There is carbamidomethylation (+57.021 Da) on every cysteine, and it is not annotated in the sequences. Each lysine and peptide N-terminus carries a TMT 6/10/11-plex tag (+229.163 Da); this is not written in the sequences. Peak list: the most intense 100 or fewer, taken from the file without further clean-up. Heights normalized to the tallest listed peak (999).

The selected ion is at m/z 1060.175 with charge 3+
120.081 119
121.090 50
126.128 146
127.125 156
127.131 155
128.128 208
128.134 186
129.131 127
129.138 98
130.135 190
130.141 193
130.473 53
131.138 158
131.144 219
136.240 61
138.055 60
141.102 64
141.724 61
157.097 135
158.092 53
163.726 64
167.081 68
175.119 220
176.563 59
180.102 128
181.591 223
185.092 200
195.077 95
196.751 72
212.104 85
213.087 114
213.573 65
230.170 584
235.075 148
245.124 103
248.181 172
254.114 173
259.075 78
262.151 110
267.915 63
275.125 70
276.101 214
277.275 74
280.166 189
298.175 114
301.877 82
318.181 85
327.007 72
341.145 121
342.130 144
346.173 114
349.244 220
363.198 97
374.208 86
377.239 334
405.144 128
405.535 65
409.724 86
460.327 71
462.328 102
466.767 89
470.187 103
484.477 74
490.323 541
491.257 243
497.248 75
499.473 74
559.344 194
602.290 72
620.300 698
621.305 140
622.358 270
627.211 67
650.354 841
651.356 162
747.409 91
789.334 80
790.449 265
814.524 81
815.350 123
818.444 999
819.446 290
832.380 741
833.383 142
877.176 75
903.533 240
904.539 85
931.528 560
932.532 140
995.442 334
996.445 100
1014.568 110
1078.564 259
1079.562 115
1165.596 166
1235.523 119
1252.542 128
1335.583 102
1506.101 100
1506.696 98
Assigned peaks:
175.12: y1 +R
262.15: y2 +S
363.20: y3 +T
491.26: y4 +Q
620.30: y5 +E
832.38: y7 +PD
995.44: y8 +Y
1252.54: y10 +QE
377.24: b1 +F
490.32: b2 +L
650.35: b3 +C
747.41: b4 +P
818.44: b5 +A
931.53: b6 +I
1078.56: b7 +M[Oxidation]
1165.60: b8 +S
158.09: y1-NH3
245.12: y2-NH3
346.17: y3-NH3
602.29: y5-H2O
815.35: y7-NH3
1235.52: y10-NH3
1335.58: y11-CH4SO
1014.57: b7-CH4SO
349.24: a1
462.33: a2
622.36: a3
790.45: a5
903.53: a6
157.10: SP-CO internal
167.08: SP-H2O internal
185.09: SP internal
213.09: PD internal
235.08: M[Oxidation]S internal
276.10: M[Oxidation]Q internal
280.17: PSL-H2O internal
298.18: PSL internal
318.18: LFG internal
342.13: PDE internal
405.14: M[Oxidation]QE internal
470.19: PDEQ internal
120.08: immonium F
230.17: cleaved tag
126.13: reporter
127.13: reporter
127.13: reporter
128.13: reporter
128.13: reporter
129.13: reporter
129.14: reporter
130.14: reporter
130.14: reporter
131.14: reporter
131.14: reporter
621.31: y5 13C
651.36: b3 13C
819.45: b5 13C
833.38: y7 13C
904.54: a6 13C
932.53: b6 13C
996.45: y8 13C
1079.56: b7 13C
Hits: {"FLCPAIM[Oxidation]SPSLFGLM[Oxidation]QEYPDEQTSR": "near certain"}
Modified residues: oxidation on M7 and oxidation on M15
Elemental formula: C137[13C]4H217N32[15N]O44S3
Monoisotopic mass: 3177.5024 Da
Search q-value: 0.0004
Protein match: Ras/Rap GTPase-activating protein SynGAP (Syngap1, Q9QUH6)
Neutral mass: 3177.503 Da

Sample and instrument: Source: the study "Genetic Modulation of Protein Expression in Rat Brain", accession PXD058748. The sample analysed here came from Rattus norvegicus. Experimental condition: material: whole brain. The protease here was trypsin. Spectra were acquired by HCD fragmentation; the instrument was Orbitrap Fusion.